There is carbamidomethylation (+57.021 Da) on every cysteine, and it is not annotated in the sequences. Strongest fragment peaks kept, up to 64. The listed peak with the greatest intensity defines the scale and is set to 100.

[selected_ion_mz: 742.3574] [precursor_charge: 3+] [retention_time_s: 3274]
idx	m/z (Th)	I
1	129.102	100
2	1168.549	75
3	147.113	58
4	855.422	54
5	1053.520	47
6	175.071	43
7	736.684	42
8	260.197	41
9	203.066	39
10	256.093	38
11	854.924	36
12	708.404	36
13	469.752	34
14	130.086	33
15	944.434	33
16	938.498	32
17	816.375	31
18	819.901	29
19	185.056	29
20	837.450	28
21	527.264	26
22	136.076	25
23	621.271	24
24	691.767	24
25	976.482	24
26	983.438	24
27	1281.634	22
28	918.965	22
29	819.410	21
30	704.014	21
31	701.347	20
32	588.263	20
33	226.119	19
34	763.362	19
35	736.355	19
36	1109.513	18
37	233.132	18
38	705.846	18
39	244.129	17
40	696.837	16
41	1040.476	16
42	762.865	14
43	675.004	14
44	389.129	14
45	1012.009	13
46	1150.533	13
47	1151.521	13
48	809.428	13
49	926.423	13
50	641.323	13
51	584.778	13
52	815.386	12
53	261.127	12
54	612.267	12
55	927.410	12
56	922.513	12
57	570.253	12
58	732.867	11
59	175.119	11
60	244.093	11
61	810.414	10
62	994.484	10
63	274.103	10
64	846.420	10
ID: DSAN(+0.98)KALDQLDDTEYRELK (prob. 99%)
PTMs: deamidation on N4; Chemical formula: C93H149N25O38; Precursor mass error: +0.4 ppm; Cleavages seen: 16 of 18; Organism: Dicentrarchus labrax; Precursor neutral mass: 2224.050 Da; Residues the ladder does not order: Y15-E17
Peaks accounted for:
  129.102 y1-18
  130.086 y1-17
  136.076 Y immonium
  147.113 y1
  175.071 a2
  185.056 b2-18
  203.066 b2
  244.093 int(DQ)
  244.129 int(N(+0.98)K)
  256.093 b3-18
  260.197 y2
  274.103 b3
  389.129 b4
  469.752 y7^2
  527.264 y8^2
  570.253 b6-18
  584.778 y9^2
  588.263 b6
  641.323 y10^2
  675.004 y17^3
  696.837 y11-17^2
  701.347 b7
  704.014 y18^3
  708.404 y5
  736.355 parent-18^3
  736.684 parent-17^3
  762.865 y12^2
  763.362 y12^2 M+1
  816.375 b8
  819.410 y13^2
  837.450 y6
  854.924 y14^2
  855.422 y14^2 M+1
  918.965 y15^2
  926.423 b9-18
  927.410 b9-17
  938.498 y7
  944.434 b9
  976.482 y16^2
  983.438 b17^2
  1012.009 y17^2
  1053.520 y8
  1150.533 y9-18
  1151.521 y9-17
  1168.549 y9
  1281.634 y10

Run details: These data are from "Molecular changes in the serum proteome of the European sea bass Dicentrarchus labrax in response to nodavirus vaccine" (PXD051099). Sample source (organism): Dicentrarchus labrax. Cleavage enzyme: trypsin. Recorded on Orbitrap Exploris 480.